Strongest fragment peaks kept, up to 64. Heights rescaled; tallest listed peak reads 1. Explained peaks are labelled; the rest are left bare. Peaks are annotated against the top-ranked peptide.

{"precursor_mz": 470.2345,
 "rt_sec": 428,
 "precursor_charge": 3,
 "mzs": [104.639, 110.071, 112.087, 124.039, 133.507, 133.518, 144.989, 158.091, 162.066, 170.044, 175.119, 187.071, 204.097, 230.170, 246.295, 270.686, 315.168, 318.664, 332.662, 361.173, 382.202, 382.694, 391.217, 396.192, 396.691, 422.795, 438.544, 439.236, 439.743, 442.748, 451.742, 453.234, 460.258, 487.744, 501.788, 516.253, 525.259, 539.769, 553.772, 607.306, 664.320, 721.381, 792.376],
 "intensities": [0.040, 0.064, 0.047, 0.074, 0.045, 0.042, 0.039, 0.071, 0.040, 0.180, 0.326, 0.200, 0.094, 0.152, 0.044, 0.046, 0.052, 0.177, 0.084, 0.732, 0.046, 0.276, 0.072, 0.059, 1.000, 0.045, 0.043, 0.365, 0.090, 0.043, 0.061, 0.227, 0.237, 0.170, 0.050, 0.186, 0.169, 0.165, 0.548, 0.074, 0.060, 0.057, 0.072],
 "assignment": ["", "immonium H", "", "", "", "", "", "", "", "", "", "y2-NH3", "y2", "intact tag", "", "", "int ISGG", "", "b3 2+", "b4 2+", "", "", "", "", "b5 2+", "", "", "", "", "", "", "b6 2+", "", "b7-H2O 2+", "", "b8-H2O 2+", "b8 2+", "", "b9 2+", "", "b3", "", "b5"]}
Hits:
1) [TMT6plex]-HC[Carbamidomethyl]HGAISGGVNA - confident
Modified residues: a TMT 6/10/11-plex tag on the N-terminus and carbamidomethylation on C2
Molecular formula: C55[13C]4H94N19[15N]O18S
Calculated mass: 1407.6880 Da
Precursor mass error: -4.5 ppm
Backbone bonds with an ion: 7 of 11
From protein: Protein translocase subunit SecA (secA, A0A5P6NC11)
Position in protein: 910-921
Species: Qipengyuania flava
Precursor neutral mass: 1407.682 Da
Stretches of unproven order: H1-H3, S7-G8, N11-A12

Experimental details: Organism: Qipengyuania flava. Enzyme used for proteolysis: trypsin. The fragmentation method was HCD, and the measurements were made on Q Exactive Plus.